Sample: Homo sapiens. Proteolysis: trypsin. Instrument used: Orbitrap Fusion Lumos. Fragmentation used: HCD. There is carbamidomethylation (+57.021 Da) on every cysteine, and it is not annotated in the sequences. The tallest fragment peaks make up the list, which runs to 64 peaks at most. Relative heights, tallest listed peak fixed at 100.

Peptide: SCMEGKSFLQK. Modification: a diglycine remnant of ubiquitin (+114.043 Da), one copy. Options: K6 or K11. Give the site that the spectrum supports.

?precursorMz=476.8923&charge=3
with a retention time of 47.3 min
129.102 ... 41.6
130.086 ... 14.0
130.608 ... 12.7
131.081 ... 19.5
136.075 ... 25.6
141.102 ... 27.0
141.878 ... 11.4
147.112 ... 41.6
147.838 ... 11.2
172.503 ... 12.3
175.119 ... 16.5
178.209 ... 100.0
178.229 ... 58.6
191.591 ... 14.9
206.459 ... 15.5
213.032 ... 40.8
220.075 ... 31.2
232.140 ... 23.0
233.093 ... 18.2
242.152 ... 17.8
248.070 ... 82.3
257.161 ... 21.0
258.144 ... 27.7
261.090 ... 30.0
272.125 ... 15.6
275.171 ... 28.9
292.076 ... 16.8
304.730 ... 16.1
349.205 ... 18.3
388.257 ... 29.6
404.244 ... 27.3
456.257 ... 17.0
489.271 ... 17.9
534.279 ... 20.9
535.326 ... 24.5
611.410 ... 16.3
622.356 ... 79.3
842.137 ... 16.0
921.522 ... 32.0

The assignment to K6 agrees with y1+ at 147.112, y3+ at 388.257 and y5+ at 622.356, while the assignment to K11 does not. The site of modification is K6; the peptide is SCMEGK(gg)SFLQK.

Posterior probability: 99%
Peak identities: 147.112: y1+, 275.171: y2+, 388.257: y3+, 535.326: y4+, 622.356: y5+, 921.522: y7+, 248.070: b2+, 129.102: y1-H2O+, 130.086: y1-NH3+, 257.161: y2-H2O+, 258.144: y2-NH3+, 220.075: a2+